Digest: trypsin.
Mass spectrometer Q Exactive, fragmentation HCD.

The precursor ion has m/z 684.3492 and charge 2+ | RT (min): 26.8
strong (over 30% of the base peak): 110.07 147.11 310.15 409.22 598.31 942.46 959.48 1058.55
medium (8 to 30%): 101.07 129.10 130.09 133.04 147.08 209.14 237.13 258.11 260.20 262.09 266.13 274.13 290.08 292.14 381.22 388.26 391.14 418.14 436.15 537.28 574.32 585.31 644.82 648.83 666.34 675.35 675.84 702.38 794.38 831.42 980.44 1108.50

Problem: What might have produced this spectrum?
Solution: ATHVQEQGEQIK
Confidence: 99%

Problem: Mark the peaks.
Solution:
101.07  immonium Q
110.07  immonium H
129.10  y1-H2O
130.09  y1-NH3
147.11  y1
209.14  internal-HV-CO
237.13  internal-HV
258.11  internal-QE
260.20  y2
292.14  b3-H2O
310.15  b3
381.22  a4
388.26  y3
409.22  b4
537.28  b5
574.32  y5
598.31  y10(2+)
648.83  y11(2+)
675.35  precursor-H2O(2+)
675.84  precursor-NH3(2+)
702.38  y6
794.38  b7
831.42  y7
942.46  y8-NH3
959.48  y8
980.44  b9
1058.55  y9
1108.50  b10

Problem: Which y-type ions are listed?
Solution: y1, y2, y3, y5, y6, y7, y8, y9, y10 and y11.